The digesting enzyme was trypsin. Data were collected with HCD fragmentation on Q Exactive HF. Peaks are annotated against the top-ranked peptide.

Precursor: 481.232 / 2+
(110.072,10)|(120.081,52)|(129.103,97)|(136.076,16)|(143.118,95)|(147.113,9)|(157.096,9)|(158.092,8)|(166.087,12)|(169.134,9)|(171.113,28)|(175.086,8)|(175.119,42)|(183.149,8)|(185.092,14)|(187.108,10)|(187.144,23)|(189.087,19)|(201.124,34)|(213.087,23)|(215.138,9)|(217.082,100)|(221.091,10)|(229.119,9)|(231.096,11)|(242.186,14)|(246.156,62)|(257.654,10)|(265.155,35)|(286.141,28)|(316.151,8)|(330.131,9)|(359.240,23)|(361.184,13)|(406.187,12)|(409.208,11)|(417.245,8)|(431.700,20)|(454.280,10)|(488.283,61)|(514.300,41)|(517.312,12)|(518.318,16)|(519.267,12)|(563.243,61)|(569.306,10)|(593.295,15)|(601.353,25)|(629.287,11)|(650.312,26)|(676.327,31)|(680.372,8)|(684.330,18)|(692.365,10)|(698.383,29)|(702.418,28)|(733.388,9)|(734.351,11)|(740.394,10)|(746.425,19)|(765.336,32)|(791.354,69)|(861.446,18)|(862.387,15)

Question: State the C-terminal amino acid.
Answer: Arginine (R).

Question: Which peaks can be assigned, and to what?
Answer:
175.12  y1 +R
246.16  y2 +A
361.18  y3 +D
563.24  y5 +SD
676.33  y6 +I
791.35  y7 +D
171.11  b2 +GL
286.14  b3 +D
158.09  y1-NH3
143.12  a2
316.15  int. DIS

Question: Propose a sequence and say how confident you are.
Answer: GLDISDDAR
Confidence: very strong, 99%
Close rivals: none

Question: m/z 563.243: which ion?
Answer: The peak at m/z 563.243 belongs to y5, i.e. the last 5 residues (SDDAR), charge 1+.

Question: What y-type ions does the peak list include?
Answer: y1, y2, y3, y5, y6 and y7.